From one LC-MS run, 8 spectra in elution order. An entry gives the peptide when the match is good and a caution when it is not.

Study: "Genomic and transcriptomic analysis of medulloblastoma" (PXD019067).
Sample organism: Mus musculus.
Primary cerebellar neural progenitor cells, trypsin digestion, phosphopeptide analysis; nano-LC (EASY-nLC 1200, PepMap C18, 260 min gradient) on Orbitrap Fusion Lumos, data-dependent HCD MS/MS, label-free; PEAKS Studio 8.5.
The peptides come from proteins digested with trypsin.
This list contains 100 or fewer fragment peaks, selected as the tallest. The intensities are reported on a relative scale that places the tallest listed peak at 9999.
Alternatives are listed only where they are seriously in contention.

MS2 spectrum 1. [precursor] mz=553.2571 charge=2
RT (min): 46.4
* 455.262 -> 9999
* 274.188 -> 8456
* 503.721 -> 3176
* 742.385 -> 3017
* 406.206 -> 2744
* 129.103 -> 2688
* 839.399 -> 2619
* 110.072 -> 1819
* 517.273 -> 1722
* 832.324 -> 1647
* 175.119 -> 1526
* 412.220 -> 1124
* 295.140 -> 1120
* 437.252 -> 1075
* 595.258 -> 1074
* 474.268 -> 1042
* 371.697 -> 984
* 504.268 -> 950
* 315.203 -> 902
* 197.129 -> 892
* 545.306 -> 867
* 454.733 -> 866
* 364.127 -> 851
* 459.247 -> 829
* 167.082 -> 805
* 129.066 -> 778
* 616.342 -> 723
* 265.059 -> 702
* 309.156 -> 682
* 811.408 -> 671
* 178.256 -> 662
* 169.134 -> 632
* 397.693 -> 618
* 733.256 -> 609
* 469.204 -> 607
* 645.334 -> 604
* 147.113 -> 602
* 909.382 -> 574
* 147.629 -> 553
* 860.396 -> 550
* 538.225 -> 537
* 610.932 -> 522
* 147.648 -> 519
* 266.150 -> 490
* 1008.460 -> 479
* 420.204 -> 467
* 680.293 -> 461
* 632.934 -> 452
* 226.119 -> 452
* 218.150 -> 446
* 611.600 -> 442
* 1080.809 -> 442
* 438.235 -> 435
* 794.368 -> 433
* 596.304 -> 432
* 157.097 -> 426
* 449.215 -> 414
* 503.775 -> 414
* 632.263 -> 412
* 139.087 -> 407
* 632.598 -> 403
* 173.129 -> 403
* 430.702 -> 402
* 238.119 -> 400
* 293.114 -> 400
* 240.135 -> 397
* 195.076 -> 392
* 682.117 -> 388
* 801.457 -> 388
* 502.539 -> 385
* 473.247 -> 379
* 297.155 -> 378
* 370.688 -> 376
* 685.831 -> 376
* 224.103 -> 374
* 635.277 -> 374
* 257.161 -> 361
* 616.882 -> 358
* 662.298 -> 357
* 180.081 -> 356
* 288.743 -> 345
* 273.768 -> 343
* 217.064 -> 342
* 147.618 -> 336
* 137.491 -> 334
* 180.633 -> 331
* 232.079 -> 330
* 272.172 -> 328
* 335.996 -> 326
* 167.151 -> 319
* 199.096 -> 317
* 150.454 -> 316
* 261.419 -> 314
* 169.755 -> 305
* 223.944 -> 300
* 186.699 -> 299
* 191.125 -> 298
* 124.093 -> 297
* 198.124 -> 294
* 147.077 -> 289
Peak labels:
a(2)	169.134
y(1)	175.119
b(2)	197.129
y(2)-NH3	257.161
b(3)-H3PO4	266.150
y(2)	274.188
b(3)	364.127
y(7)^2	371.697
y(8)-H3PO4^2	406.206
y(9)-H3PO4^2	454.733
internal-PQGAD	469.204
y(9)^2	503.721
precursor-H3PO4^2	504.268
y(5)	517.273
y(6)	645.334
y(7)	742.385
y(8)-H3PO4	811.408
b(8)	832.324
y(8)	909.382
Interpretation: VPS(ph)PQGADVR
Est. probability: 99%
Other possibilities: -
Formula: C43H73N14O18P; Calculated monoisotopic mass: 1104.4965 Da; Intensity explained: 36%; Observed mass: 1104.500 Da

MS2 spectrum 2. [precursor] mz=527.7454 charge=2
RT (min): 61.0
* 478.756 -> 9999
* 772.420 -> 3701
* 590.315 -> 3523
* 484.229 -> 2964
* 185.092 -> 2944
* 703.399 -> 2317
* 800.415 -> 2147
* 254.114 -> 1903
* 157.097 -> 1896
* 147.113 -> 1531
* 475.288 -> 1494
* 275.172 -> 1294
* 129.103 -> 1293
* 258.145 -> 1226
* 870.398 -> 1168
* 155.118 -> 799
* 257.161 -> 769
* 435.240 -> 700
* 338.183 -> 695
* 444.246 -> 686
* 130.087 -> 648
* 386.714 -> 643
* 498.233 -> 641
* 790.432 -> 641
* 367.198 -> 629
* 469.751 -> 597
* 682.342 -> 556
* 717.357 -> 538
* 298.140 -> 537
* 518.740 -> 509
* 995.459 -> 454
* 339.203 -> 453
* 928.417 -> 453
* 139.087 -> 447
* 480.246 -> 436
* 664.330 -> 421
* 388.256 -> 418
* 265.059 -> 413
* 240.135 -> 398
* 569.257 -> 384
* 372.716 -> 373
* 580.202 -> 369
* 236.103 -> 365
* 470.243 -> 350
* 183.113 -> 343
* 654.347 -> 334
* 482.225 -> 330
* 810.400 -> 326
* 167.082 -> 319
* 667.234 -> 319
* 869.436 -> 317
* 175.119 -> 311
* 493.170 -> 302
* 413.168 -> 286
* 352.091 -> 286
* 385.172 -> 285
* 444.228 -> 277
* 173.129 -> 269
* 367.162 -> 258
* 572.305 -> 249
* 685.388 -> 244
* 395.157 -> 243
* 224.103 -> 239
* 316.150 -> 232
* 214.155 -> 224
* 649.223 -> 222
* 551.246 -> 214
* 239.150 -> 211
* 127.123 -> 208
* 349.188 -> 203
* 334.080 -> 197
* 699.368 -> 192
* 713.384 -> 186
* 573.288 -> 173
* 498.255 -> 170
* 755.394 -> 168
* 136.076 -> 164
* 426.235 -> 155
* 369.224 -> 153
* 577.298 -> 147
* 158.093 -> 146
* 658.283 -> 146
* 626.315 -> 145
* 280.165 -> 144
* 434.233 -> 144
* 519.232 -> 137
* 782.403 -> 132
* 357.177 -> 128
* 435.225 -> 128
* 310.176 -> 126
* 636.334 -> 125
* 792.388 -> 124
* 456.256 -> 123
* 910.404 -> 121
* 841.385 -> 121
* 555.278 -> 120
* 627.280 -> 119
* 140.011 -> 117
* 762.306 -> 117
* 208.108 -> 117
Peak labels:
y(1)-H2O	129.103
y(1)-NH3	130.087
y(1)	147.113
a(2)	157.097
b(2)-H2O	167.082
b(2)	185.092
b(3)-H3PO4	254.114
y(2)-H2O	257.161
y(2)-NH3	258.145
internal-PS(ph)	265.059
y(2)	275.172
internal-IDS-H2O	298.140
internal-IDS	316.150
b(3)-H2O	334.080
b(3)	352.091
b(4)-H3PO4	367.198
y(7)-H3PO4^2	386.714
y(3)	388.256
y(8)-H3PO4^2	435.240
y(4)	475.288
precursor-H3PO4^2	478.756
b(5)-H3PO4	482.225
y(8)^2	484.229
internal-PS(ph)ID	493.170
precursor-H2O^2	518.740
precursor-NH3^2	519.232
b(6)-H3PO4	569.257
y(5)-H2O	572.305
y(5)-NH3	573.288
b(5)	580.202
y(5)	590.315
b(6)-H2O	649.223
b(6)	667.234
b(7)-H3PO4	682.342
y(6)-H2O	685.388
y(6)	703.399
b(7)-H2O	762.306
y(7)-H3PO4	772.420
b(8)-H3PO4	810.400
y(7)	870.398
Interpretation: SPS(ph)IDSIQK
Est. probability: 99%
Other possibilities: -
Formula: C41H72N11O19P; Calculated monoisotopic mass: 1053.4744 Da; Intensity explained: 72%; Observed mass: 1053.476 Da

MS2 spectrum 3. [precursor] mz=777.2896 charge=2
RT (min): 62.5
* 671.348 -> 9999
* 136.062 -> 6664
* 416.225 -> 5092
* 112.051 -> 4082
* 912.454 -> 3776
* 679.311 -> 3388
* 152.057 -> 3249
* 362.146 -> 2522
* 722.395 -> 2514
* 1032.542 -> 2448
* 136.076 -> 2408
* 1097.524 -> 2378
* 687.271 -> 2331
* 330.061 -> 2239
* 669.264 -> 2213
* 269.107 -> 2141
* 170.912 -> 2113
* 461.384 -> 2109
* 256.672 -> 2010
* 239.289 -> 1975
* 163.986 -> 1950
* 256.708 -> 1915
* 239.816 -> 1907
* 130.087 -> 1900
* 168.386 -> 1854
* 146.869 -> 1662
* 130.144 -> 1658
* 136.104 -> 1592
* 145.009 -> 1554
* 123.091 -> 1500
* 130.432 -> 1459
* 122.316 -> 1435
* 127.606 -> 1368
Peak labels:
imm Y	136.076
y(4)	416.225
y(7)	671.348
y(10)	912.454
Interpretation: SGYS(ph)S(ph)PGSPGTPGSR
Est. probability: 30%
Other possibilities: S(ph)GYSS(ph)PGSPGTPGSR - 20%
Observed mass: 1552.565 Da

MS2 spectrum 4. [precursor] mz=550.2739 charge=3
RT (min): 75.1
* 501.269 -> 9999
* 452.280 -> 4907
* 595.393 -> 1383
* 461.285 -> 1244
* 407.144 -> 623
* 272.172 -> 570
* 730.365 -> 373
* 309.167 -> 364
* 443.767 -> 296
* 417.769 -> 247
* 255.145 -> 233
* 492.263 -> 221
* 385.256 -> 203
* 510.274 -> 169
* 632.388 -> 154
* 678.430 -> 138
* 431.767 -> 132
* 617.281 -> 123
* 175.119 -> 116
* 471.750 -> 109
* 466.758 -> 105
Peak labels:
y(1)	175.119
y(2)-NH3	255.145
y(2)	272.172
Interpretation: TRSPSPTLGES(ph)LAPR
Est. probability: 20%
Other possibilities: TRS(ph)PSPTLGESLAPR - 15%; TRSPS(ph)PTLGESLAPR - 15%; TRSPSPT(ph)LGESLAPR - 5%
Observed mass: 1647.800 Da

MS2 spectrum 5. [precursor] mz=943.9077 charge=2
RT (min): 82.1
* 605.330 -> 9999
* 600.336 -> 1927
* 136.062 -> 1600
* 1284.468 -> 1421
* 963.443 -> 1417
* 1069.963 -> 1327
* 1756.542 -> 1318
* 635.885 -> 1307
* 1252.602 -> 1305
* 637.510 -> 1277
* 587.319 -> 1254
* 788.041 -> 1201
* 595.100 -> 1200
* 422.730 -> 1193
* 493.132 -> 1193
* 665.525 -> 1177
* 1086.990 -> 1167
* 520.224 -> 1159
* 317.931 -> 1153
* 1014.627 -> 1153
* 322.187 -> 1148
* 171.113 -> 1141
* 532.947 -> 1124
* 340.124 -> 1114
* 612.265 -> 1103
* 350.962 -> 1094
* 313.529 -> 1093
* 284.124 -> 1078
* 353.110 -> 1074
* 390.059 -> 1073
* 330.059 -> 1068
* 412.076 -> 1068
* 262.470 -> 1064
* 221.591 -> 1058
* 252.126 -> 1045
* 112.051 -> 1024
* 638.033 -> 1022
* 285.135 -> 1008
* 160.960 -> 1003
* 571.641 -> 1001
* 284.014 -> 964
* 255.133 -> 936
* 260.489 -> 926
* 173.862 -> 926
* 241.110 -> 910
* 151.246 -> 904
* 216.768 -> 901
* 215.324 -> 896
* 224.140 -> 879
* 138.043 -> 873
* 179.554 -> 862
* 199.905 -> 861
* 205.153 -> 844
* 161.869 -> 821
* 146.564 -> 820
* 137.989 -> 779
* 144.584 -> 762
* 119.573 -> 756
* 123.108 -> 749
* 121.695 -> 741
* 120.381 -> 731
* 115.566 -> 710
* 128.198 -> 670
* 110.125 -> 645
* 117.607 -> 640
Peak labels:
b(2)	171.113
y(5)-H2O	587.319
y(5)	605.330
y(8)	963.443
Interpretation: VATLNS(ph)EEENDPPTYK
Est. probability: 55%
Other possibilities: VAT(ph)LNSEEENDPPTYK - 5%
Observed mass: 1885.801 Da

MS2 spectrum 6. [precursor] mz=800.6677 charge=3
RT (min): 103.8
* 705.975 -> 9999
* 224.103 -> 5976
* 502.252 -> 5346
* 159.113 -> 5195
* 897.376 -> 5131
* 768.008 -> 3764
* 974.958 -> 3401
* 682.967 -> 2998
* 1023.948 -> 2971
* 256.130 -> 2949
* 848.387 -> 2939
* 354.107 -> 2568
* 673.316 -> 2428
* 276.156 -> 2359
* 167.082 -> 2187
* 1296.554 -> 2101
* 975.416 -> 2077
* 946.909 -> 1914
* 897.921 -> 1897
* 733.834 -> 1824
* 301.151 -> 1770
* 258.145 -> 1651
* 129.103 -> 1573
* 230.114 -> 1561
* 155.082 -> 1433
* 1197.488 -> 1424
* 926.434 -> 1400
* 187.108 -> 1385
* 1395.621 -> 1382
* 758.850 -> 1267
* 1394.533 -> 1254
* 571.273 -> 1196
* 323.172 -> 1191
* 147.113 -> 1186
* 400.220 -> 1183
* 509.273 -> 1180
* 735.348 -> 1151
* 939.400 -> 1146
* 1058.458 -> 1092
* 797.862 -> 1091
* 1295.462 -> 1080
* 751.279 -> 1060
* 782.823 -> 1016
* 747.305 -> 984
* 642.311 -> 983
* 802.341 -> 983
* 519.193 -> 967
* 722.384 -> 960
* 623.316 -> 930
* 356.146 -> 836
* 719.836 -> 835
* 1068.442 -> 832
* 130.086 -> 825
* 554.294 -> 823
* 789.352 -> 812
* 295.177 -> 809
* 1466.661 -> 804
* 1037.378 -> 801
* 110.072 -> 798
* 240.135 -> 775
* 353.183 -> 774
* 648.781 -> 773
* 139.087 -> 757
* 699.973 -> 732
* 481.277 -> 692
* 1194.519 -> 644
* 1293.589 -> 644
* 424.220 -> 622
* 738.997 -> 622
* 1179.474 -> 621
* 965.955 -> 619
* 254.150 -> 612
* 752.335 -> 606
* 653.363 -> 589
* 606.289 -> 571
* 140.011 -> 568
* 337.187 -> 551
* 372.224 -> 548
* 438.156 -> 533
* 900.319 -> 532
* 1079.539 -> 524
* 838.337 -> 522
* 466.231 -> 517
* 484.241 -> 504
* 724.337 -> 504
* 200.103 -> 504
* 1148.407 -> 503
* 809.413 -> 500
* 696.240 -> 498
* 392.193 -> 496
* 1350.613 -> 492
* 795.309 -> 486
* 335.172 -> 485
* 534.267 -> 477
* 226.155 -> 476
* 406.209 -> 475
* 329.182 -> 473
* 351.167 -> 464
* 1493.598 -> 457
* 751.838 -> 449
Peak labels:
imm H	110.072
y(1)-H2O	129.103
y(1)-NH3	130.086
y(1)	147.113
internal-PG	155.082
a(2)	159.113
b(2)	187.108
internal-QA	200.103
internal-TQ	230.114
internal-PGV	254.150
b(3)-H3PO4	256.130
y(2)-H2O	258.145
y(2)	276.156
internal-TQA	301.151
internal-VTQ	329.182
b(4)-H3PO4	353.183
b(3)	354.107
internal-PEE	356.146
internal-VTQA	400.220
y(4)-H2O	484.241
y(4)	502.252
b(6)-H3PO4	509.273
y(8)^2	519.193
internal-PGVTQA	554.294
y(5)-H3PO4	571.273
y(6)-H3PO4	642.311
y(11)-H3PO4^2	648.781
y(18)^3	682.967
y(13)-H3PO4^2	733.834
y(12)^2	747.305
precursor-H3PO4^3	768.008
y(13)^2	782.823
y(14)-H3PO4^2	797.862
y(7)-H3PO4	802.341
b(9)-H3PO4	809.413
y(14)-NH3^2	838.337
y(15)-H3PO4^2	848.387
y(15)^2	897.376
y(16)-H3PO4^2	897.921
y(7)	900.319
y(17)-H3PO4^2	926.434
y(8)-H3PO4	939.400
y(16)^2	946.909
y(18)-H3PO4^2	974.958
y(17)^2	975.416
y(18)^2	1023.948
y(8)	1037.378
y(19)-H3PO4^2	1058.458
y(9)-H3PO4	1068.442
y(9)-H2O	1148.407
y(10)-H3PO4	1197.488
y(10)	1295.462
y(11)-H3PO4	1296.554
y(11)	1394.533
y(12)-H3PO4	1395.621
y(13)-H3PO4	1466.661
y(12)	1493.598
Interpretation: SVS(ph)PGVTQAVVEEHC(cam)AS(ph)PEEK
Est. probability: 99%
Other possibilities: -
Formula: C93H152N26O42P2S; Calculated monoisotopic mass: 2398.9753 Da; Intensity explained: 66%; Observed mass: 2398.981 Da

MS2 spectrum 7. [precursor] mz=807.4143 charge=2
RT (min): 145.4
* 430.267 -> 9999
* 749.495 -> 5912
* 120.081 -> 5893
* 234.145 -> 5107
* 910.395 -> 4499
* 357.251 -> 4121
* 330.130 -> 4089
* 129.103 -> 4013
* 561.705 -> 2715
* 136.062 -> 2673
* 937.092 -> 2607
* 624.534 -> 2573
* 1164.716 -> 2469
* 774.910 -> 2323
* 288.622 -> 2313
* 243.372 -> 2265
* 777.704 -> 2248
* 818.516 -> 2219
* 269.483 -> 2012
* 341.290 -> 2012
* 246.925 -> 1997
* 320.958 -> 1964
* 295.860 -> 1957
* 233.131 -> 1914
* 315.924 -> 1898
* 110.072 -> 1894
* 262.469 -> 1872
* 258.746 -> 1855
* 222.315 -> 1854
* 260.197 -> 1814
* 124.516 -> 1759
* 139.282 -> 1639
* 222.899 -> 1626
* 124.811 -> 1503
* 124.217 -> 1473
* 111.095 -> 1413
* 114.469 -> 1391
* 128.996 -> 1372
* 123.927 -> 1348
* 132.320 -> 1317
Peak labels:
y(1)-H2O	129.103
y(2)	260.197
b(3)	330.130
y(3)	357.251
y(7)	749.495
y(8)-H3PO4	818.516
Interpretation: EAEVAPTS(ph)PPVVPLK
Est. probability: 90%
Other possibilities: -
Formula: C70H117N16O25P; Calculated monoisotopic mass: 1612.8113 Da; Intensity explained: 21%; Observed mass: 1612.814 Da

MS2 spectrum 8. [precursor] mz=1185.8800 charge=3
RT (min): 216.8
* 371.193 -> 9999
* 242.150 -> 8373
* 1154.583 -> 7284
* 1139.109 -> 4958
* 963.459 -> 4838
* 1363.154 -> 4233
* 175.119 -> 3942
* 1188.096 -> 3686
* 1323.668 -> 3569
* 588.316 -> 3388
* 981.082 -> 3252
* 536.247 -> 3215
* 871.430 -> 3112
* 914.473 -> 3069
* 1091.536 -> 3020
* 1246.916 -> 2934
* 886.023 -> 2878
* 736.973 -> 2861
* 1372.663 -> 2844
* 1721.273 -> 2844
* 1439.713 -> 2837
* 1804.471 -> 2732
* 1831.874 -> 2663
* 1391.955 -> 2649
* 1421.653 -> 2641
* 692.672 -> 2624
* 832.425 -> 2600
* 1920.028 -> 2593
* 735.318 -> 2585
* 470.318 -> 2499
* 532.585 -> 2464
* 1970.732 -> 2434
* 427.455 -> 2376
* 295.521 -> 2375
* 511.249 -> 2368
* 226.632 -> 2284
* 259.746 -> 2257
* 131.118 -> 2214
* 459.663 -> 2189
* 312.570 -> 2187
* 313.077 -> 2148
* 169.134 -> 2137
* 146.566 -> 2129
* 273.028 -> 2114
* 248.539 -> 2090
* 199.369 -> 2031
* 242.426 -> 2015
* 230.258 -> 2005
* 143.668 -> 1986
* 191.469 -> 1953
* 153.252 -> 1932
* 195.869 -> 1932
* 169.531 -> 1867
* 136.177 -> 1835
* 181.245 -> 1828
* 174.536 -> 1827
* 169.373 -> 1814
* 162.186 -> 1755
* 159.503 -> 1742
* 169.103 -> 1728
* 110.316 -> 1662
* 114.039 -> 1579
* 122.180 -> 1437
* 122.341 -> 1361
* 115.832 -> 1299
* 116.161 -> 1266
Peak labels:
y(1)	175.119
b(2)	242.150
b(3)	371.193
y(7)	871.430
y(17)-H3PO4^2	914.473
y(17)^2	963.459
y(22)-H3PO4^2	1139.109
y(10)	1154.583
y(22)^2	1188.096
Interpretation: LQELC(cam)APDSS(ph)PPGVVPVLSAHS(ph)PSVGSEYFIR
Est. probability: 35%
Other possibilities: LQELC(cam)APDSS(ph)PPGVVPVLS(ph)AHSPSVGSEYFIR - 15%; LQELC(cam)APDS(ph)SPPGVVPVLSAHS(ph)PSVGSEYFIR - 5%
Observed mass: 3554.618 Da